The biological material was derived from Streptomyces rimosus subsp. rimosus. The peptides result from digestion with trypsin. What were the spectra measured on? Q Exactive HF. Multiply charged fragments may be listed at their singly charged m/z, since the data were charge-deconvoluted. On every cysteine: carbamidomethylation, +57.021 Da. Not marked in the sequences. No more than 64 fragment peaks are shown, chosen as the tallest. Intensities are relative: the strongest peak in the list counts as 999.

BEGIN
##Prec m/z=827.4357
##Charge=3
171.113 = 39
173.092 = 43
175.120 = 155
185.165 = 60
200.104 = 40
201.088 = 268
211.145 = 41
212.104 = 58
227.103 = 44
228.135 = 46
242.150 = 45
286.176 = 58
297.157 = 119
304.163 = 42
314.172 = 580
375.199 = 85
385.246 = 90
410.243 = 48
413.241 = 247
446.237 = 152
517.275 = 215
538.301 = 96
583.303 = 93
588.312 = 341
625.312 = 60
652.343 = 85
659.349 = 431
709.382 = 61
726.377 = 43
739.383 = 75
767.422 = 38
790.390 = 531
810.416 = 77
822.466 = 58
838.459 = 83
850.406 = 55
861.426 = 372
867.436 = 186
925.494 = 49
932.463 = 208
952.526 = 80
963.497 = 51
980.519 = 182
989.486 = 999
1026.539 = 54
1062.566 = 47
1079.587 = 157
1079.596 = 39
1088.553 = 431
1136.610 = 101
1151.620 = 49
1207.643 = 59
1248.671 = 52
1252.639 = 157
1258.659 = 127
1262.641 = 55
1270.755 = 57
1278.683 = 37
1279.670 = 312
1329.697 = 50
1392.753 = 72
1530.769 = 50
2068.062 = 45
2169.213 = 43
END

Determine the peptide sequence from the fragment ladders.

The precursor sits at m/z 827.4357 with charge 3+, so the neutral mass is 2479.285 Da.

The y ladder begins at 19.018 (water plus a proton) and is read from the C-terminus:
y1 175.120: +156.102 = R
y2 304.163: +129.043 = E
y3 375.199: +71.036 = A
y4 446.237: +71.038 = A
y5 517.275: +71.038 = A
y6 588.312: +71.037 = A
y7 659.349: +71.037 = A
y8 790.390: +131.041 = M
y9 861.426: +71.036 = A
y10 932.463: +71.037 = A
y11 989.486: +57.023 = G
y12 1088.553: +99.067 = V
y14 1258.659: +170.106 = a gap consistent with A + V, or G + L/I
y15 1329.697: +71.038 = A
y17 1530.769: +201.072 = a gap consistent with N + S
y? 2068.062: +537.293 = unidentified residues
Between the last y ion and the whole peptide (MH+): 412.23 = unidentified residues

From a start of one proton (1.007), the b ions read from the N-terminal end:
b2 201.088: +200.081 = a gap consistent with A + E
b3 314.172: +113.084 = L/I
b4 413.241: +99.069 = V
b? 1279.670: +866.429 = unidentified residues
b? 1392.753: +113.083 = L/I

From b 1279.670, y 1258.659 and the neutral mass: 57.03 = G

Sequence with mass gaps: {200.081}LV{537.293}{201.072}AGLVGAAMAAAAAER. Read L as L or I.

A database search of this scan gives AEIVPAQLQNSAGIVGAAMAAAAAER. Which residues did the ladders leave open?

Gap 200.081 -> AE (200.080)
Gap 537.293 -> PAQLQ (537.291)
Gap 201.072 -> NS (201.075)
The whole peptide comes to 2479.285 Da, against 2479.285 measured.

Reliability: 0.99
Matched peaks: 175.120 y1; 304.163 y2; 375.199 y3; 446.237 y4; 517.275 y5; 588.312 y6; 659.349 y7; 790.390 y8; 861.426 y9; 932.463 y10; 989.486 y11; 1088.553 y12; 1258.659 y14; 1329.697 y15; 1530.769 y17; 2068.062 y22; 201.088 b2; 314.172 b3; 413.241 b4; 1279.670 b13; 1392.753 b14; 1262.641 b13-NH3; 173.092 a2; 286.176 a3; 385.246 a4; 171.113 internal-GI; 200.104 internal-AQ; 228.135 internal-VGA; 242.150 internal-QL; 297.157 internal-PAQ; 410.243 internal-PAQL; 538.301 internal-PAQLQ; 652.343 internal-PAQLQN